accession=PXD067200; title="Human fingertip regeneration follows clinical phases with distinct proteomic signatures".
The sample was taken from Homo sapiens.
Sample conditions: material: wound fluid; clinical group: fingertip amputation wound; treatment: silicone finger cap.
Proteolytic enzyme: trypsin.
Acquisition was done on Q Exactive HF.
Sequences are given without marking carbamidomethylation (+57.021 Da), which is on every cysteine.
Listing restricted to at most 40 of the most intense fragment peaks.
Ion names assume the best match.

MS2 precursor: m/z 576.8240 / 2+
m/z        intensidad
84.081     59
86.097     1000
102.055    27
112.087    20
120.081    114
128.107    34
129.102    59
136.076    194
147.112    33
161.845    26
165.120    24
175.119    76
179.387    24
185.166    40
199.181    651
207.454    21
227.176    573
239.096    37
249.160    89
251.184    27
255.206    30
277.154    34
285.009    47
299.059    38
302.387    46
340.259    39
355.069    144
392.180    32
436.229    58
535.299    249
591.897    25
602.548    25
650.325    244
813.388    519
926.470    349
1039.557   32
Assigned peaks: no ion series assigned
Rank 1: no peptide assigned
Neutral mass: 1151.633 Da